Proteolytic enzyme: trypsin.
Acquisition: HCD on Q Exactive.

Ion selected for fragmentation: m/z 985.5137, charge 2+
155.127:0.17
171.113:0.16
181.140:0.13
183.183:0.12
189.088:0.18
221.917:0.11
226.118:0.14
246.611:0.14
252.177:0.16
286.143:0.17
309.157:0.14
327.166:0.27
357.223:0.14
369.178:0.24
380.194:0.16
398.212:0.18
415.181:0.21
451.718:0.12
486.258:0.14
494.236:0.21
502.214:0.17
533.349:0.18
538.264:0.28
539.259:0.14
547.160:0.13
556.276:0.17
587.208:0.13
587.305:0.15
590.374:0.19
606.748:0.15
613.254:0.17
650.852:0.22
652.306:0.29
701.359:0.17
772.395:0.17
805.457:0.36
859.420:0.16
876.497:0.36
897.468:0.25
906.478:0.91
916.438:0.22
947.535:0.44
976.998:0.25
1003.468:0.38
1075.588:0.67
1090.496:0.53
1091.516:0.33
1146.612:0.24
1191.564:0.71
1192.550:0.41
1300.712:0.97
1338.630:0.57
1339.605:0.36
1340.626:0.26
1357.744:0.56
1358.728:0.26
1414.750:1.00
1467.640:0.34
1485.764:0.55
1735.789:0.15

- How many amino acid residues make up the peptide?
  Residue count: 25.

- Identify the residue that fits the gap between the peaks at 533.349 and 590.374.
  The gap is 57.025, which matches glycine (G), residue mass 57.021.

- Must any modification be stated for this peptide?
  Yes, modified as follows: a heavy SILAC label on R25.

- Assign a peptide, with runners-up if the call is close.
  1. ASPAGTAGGPGAGAAAGGTGPLAAR(+6.02), confident

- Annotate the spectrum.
  181.140 y1; 252.177 y2; 533.349 y5; 590.374 y6; 805.457 y9; 876.497 y10; 947.535 y11; 1075.588 y13; 1146.612 y14; 1300.712 y16; 650.852 y16^2+; 1357.744 y17; 1414.750 y18; 1485.764 y19; 906.478 y23^2+; 327.166 b4; 556.276 b7; 897.468 y23-H2O^2+; 309.157 b4-H2O; 538.264 b7-H2O; 652.306 b9-H2O; 976.998 precursor-NH3^2+; 226.118 int PAG

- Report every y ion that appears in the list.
  y1, y2, y5, y6, y9, y10, y11, y13, y14, y16, y17, y18, y19 and y23.

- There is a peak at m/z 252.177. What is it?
  m/z 252.177, ion y2, the last 2 residues (AR), charge 1+.